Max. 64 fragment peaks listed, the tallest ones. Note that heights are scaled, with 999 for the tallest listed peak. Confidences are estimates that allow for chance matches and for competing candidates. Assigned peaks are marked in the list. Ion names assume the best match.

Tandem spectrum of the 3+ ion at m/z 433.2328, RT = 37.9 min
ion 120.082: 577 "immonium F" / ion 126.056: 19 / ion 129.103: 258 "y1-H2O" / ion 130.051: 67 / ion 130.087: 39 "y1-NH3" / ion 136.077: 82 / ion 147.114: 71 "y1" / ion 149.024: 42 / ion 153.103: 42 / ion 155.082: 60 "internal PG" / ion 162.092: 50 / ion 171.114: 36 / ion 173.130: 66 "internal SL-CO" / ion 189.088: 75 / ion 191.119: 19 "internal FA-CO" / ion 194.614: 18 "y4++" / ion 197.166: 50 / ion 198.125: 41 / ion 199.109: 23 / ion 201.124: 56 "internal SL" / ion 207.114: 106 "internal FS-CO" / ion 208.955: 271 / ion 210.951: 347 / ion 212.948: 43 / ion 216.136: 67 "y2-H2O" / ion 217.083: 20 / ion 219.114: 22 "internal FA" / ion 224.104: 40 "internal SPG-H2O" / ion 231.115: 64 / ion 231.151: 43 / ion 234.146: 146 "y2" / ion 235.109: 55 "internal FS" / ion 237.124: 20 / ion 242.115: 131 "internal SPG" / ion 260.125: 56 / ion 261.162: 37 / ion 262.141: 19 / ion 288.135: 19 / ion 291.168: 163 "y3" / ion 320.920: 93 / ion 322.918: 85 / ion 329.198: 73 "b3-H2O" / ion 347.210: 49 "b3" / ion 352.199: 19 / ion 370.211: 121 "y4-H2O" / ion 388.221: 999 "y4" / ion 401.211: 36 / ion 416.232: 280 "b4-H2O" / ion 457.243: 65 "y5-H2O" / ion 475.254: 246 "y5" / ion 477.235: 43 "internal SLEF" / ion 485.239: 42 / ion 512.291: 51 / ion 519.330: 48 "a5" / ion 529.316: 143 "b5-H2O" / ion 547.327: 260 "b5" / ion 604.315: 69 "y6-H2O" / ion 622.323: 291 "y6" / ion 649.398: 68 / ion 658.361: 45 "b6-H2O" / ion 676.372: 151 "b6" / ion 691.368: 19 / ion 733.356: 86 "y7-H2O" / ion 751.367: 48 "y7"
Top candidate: KFASLEFSPGSK
Confidence: 99%
Molecular formula: C60H92N14O18; Theoretical neutral mass: 1296.6714 Da; Matched intensity: 72%; Cleavages seen: 8 of 11; Species: Homo sapiens; Neutral mass: 1296.677 Da

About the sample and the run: The sample is from Homo sapiens. Precursors were fragmented using HCD.